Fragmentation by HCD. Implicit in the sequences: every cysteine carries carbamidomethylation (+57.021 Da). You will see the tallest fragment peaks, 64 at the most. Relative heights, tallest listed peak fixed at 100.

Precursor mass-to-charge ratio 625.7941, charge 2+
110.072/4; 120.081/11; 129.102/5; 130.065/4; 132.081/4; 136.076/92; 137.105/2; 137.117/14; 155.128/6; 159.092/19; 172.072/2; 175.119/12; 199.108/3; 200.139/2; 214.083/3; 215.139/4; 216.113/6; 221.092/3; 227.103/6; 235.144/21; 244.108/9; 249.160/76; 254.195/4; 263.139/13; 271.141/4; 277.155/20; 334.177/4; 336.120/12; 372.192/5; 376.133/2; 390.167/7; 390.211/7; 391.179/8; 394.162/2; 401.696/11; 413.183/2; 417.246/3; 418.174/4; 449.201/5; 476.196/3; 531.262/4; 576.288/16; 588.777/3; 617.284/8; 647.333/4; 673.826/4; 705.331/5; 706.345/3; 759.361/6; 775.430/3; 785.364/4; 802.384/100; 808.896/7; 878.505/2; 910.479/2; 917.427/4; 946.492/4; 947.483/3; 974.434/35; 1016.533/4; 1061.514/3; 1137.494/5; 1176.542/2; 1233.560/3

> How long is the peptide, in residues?
It contains 10 residues.

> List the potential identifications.
LYGDPEWSQR [99%]

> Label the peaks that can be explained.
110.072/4 [n/a]; 120.081/11 [n/a]; 129.102/5 [n/a]; 130.065/4 [n/a]; 132.081/4 [n/a]; 136.076/92 [imm Y]; 137.105/2 [n/a]; 137.117/14 [n/a]; 155.128/6 [n/a]; 159.092/19 [imm W]; 172.072/2 [n/a]; 175.119/12 [y1]; 199.108/3 [int. PE-CO]; 200.139/2 [n/a]; 214.083/3 [n/a]; 215.139/4 [n/a]; 216.113/6 [n/a]; 221.092/3 [int. YG]; 227.103/6 [int. PE]; 235.144/21 [n/a]; 244.108/9 [n/a]; 249.160/76 [a2]; 254.195/4 [n/a]; 263.139/13 [n/a]; 271.141/4 [n/a]; 277.155/20 [b2]; 334.177/4 [b3]; 336.120/12 [int. YGD]; 372.192/5 [n/a]; 376.133/2 [n/a]; 390.167/7 [n/a]; 390.211/7 [y3]; 391.179/8 [n/a]; 394.162/2 [n/a]; 401.696/11 [y6^2]; 413.183/2 [int. PEW]; 417.246/3 [n/a]; 418.174/4 [n/a]; 449.201/5 [b4]; 476.196/3 [n/a]; 531.262/4 [n/a]; 576.288/16 [y4]; 588.777/3 [n/a]; 617.284/8 [p-NH3^2]; 647.333/4 [n/a]; 673.826/4 [n/a]; 705.331/5 [y5]; 706.345/3 [n/a]; 759.361/6 [n/a]; 775.430/3 [n/a]; 785.364/4 [y6-NH3]; 802.384/100 [y6]; 808.896/7 [n/a]; 878.505/2 [n/a]; 910.479/2 [n/a]; 917.427/4 [n/a]; 946.492/4 [n/a]; 947.483/3 [n/a]; 974.434/35 [y8]; 1016.533/4 [n/a]; 1061.514/3 [n/a]; 1137.494/5 [y9]; 1176.542/2 [n/a]; 1233.560/3 [n/a]

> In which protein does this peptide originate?
Cytosolic phospholipase A2 delta (PLA2G4D, Q86XP0), residues 370 to 379.

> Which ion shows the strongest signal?
m/z 802.384 is due to y6, that is, the last 6 residues (PEWSQR), charge 1+.

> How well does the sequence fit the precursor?
Calculation gives m/z 625.7937, hence an error of +0.7 ppm.